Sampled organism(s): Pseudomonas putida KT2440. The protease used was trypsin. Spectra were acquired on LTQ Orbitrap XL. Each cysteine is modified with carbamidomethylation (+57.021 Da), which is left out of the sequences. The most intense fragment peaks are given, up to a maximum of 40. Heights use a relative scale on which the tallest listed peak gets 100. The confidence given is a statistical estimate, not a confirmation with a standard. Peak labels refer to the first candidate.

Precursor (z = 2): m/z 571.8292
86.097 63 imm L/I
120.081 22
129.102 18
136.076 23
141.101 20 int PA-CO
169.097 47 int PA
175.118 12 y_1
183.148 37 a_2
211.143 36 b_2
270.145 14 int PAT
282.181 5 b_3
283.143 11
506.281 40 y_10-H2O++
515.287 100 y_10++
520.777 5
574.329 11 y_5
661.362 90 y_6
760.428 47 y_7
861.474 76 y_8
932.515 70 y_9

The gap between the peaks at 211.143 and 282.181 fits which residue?
Difference 71.038, in line with alanine (A) (residue mass 71.037).

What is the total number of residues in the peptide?
Its length is 11 residues.

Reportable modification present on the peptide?
Modifications to report: none.

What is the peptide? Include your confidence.
LPATVSSQALR
Certainty: 99%
Lower-ranked matches: none

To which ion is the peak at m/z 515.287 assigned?
m/z 515.287 represents y_10++, namely the last 10 residues (PATVSSQALR), charge 2+.

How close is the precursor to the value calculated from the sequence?
The mass error is -1.5 ppm, as the calculated m/z is 571.8300.